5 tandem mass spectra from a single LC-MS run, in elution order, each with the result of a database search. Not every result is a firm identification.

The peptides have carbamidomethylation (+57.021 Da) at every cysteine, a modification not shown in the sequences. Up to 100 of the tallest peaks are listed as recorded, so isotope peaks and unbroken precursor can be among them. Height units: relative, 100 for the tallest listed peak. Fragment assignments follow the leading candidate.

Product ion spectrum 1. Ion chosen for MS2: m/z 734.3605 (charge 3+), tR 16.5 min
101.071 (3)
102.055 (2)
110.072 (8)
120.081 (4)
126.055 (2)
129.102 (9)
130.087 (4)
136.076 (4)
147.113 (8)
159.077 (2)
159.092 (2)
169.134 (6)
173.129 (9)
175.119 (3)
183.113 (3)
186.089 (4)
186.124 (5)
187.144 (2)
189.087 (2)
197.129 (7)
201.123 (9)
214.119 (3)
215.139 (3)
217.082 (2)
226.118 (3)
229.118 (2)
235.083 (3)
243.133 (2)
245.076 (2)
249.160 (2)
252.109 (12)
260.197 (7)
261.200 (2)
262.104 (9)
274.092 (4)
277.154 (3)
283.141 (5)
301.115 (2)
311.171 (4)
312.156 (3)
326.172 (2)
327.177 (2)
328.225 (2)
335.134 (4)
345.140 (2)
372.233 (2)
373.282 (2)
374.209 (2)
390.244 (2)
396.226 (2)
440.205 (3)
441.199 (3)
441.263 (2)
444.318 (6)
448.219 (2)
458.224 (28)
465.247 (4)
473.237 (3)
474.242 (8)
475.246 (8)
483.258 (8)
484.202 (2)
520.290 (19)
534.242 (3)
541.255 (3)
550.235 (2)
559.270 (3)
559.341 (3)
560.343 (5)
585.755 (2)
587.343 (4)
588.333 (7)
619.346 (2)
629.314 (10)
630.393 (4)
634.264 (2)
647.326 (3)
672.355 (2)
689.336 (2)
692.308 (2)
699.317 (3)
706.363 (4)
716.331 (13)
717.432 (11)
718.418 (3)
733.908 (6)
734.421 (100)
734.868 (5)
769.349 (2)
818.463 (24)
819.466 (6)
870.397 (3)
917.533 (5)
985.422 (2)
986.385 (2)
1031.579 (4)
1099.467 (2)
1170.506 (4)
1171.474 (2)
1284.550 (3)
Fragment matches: 147.11 -> y1; 260.20 -> y2; 373.28 -> y3; 187.14 -> y3++; 444.32 -> y4; 559.34 -> y5; 818.46 -> y8; 917.53 -> y9; 1031.58 -> y10; 201.12 -> b2; 769.35 -> b7; 870.40 -> b8; 985.42 -> b9; 1099.47 -> b10; 550.24 -> b10++; 1170.51 -> b11; 585.76 -> b11++; 1284.55 -> b12; 692.31 -> b13++; 129.10 -> y1-H2O; 130.09 -> y1-NH3; 183.11 -> b2-H2O; 312.16 -> b3-H2O; 634.26 -> b12-NH3++; 173.13 -> a2; 301.12 -> internal-N[Deamidated]NA; 345.14 -> internal-SADA; 102.06 -> immonium E; 110.07 -> immonium H; 261.20 -> y2 13C; 819.47 -> y8 13C
Rank 1: ISESTHNTN[Deamidated]NANVTSADALIK, strong, 90%; alternatively ISESTHNTNN[Deamidated]ANVTSADALIK, very weak, 5%
The peaks do not settle the modification site.
Source protein: Eukaryotic peptide chain release factor GTP-binding subunit (SUP35, P05453)

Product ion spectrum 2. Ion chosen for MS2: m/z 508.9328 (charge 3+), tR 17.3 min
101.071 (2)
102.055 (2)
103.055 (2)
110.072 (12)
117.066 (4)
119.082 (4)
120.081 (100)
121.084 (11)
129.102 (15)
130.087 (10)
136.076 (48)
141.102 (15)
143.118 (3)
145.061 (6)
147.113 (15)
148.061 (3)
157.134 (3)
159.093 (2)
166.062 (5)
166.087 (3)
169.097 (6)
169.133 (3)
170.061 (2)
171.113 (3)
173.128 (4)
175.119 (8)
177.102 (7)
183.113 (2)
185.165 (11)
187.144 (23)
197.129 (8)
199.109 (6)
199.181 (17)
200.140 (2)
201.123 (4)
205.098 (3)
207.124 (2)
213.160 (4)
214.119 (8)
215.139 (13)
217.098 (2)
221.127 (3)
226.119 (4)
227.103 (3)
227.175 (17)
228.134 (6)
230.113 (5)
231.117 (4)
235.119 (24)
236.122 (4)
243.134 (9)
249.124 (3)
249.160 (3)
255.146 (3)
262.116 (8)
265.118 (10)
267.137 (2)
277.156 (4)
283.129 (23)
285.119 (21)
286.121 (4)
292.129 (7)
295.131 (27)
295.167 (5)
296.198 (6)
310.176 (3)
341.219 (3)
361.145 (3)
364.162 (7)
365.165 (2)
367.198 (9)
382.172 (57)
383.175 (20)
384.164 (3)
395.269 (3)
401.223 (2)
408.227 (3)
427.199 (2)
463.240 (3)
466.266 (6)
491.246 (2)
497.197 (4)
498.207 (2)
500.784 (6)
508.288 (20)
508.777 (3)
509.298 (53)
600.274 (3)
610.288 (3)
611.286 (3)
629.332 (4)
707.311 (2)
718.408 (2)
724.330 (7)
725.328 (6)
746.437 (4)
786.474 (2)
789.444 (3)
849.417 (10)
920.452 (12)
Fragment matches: 147.11 -> y1; 187.14 -> y3++; 463.24 -> y8++; 600.27 -> y10++; 213.16 -> b2; 129.10 -> y1-H2O; 130.09 -> y1-NH3; 185.17 -> a2; 101.07 -> immonium Q; 110.07 -> immonium H
Rank 1: VLLNCDDHQGLLK, very weak, 30%; alternatively anything else, moderate, 70%

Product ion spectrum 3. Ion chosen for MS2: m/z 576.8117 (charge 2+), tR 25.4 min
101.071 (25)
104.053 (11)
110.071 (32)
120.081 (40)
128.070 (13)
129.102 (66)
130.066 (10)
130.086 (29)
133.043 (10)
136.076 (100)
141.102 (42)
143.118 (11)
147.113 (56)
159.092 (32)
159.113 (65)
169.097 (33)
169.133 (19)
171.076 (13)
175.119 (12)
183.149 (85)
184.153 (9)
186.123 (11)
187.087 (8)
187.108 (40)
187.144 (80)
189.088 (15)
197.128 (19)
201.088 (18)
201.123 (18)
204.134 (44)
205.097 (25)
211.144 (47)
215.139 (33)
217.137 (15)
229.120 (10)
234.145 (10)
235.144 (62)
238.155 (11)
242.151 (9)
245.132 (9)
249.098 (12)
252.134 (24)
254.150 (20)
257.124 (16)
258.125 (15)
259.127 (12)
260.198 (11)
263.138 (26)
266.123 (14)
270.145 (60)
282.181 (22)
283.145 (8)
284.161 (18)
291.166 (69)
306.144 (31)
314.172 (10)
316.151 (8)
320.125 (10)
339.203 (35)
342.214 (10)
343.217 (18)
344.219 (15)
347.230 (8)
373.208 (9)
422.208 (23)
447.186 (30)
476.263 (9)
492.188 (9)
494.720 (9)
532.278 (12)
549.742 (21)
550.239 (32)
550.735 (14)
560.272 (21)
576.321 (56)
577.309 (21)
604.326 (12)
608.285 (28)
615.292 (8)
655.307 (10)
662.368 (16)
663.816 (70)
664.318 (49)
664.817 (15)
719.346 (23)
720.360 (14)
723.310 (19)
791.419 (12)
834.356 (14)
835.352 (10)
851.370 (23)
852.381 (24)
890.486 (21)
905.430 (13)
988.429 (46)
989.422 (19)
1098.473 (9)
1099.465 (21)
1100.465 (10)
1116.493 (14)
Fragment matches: 147.11 -> y1; 234.15 -> y2; 347.23 -> y3; 662.37 -> y6; 791.42 -> y7; 890.49 -> y8; 263.14 -> b2; 129.10 -> y1-H2O; 130.09 -> y1-NH3; 245.13 -> b2-H2O; 560.27 -> b5-H2O; 235.14 -> a2; 136.08 -> immonium Y
Rank 1: YVVESLDISK, strong, 85%; alternatively anything else, very weak, 15%
Source protein: Protein SCP160 (SCP160, P06105) | Cleavage: one end was not made by the enzyme

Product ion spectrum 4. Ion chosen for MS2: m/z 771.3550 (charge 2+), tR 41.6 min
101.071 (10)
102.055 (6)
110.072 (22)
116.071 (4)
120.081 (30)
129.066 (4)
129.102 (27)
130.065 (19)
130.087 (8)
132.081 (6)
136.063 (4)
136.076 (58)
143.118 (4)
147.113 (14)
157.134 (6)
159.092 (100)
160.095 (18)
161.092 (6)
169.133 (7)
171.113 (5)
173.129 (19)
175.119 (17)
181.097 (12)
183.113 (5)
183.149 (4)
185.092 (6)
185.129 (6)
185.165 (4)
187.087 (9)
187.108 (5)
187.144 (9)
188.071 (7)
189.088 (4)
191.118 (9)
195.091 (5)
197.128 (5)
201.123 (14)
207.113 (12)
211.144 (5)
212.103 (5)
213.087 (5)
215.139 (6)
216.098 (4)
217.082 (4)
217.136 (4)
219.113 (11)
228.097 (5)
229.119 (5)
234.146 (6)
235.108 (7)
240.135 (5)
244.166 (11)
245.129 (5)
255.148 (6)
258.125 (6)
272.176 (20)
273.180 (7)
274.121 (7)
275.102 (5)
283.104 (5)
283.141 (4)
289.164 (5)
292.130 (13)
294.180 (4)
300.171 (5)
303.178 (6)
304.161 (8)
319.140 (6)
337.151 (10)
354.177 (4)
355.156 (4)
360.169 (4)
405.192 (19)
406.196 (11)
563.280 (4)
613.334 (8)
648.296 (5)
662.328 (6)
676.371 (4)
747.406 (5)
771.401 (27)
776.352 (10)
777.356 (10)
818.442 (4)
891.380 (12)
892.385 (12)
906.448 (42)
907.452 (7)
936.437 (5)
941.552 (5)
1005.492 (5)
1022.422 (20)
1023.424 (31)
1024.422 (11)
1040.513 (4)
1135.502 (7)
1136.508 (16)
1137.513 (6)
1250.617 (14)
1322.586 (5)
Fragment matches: 175.12 -> y1; 304.16 -> y2; 648.30 -> y5; 776.35 -> y6; 891.38 -> y7; 1022.42 -> y8; 1135.50 -> y9; 219.11 -> b2; 405.19 -> b3; 191.12 -> a2; 101.07 -> immonium Q; 102.06 -> immonium E; 120.08 -> immonium F; 159.09 -> immonium W; 160.10 -> immonium W 13C; 406.20 -> b3 13C; 777.36 -> y6 13C; 892.39 -> y7 13C; 1023.42 -> y8 13C; 1024.42 -> y8 13C2; 1136.51 -> y9 13C; 1137.51 -> y9 13C2
Rank 1: FAWIMDQTNEER selected as M+2, strong, 95%
Source protein: Elongation factor 1 alpha-like protein (HBS1, P32769)

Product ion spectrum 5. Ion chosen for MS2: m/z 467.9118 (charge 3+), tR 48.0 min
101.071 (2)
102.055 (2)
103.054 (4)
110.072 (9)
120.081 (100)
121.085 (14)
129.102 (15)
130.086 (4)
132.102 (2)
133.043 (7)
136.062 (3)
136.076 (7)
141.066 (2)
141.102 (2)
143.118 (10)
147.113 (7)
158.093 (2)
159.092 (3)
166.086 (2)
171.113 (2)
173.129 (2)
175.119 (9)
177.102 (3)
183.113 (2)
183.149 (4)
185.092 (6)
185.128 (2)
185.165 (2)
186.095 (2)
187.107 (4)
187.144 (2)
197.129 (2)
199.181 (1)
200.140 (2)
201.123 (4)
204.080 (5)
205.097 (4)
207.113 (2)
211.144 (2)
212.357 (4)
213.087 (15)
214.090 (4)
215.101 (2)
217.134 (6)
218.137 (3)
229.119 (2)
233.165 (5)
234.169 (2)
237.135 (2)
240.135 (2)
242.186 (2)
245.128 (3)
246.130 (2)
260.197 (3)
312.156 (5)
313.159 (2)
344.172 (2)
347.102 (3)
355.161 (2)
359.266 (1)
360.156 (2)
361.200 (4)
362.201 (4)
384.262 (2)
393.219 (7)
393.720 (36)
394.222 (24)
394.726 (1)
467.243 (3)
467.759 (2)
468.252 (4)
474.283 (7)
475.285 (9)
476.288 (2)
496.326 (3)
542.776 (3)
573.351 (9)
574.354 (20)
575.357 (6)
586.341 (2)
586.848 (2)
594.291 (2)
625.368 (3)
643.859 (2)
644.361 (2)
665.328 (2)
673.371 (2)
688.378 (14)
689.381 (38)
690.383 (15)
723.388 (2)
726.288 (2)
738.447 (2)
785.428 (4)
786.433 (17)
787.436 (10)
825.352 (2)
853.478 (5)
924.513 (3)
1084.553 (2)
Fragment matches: 147.11 -> y1; 260.20 -> y2; 359.27 -> y3; 496.33 -> y4; 625.37 -> y5; 738.45 -> y6; 853.48 -> y7; 924.51 -> y8; 1084.55 -> y9; 542.78 -> y9++; 205.10 -> b2; 129.10 -> y1-H2O; 130.09 -> y1-NH3; 242.19 -> y2-H2O; 177.10 -> a2; 347.10 -> internal-CAD; 102.06 -> immonium E; 110.07 -> immonium H; 120.08 -> immonium F; 133.04 -> immonium C(cam); 121.09 -> immonium F 13C
Rank 1: FGICADLEHVLK, very strong, 99%
Source protein: D-serine dehydratase (DSD1, P53095) | Cleavage: one end was not made by the enzyme

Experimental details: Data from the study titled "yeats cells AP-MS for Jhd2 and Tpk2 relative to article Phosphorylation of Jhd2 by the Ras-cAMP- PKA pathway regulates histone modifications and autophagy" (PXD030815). In terms of species, the sample is from Saccharomyces cerevisiae. Conditions of this sample: material: affinity-purified protein complexes from cell lysate; medium: YPD rich medium; time: grown to OD600 1.0; extract: anti-FLAG or IgG bead affinity purification, on-bead trypsin digest. Proteins were digested with trypsin. The fragmentation method was HCD, and the measurements were made on Q Exactive HF.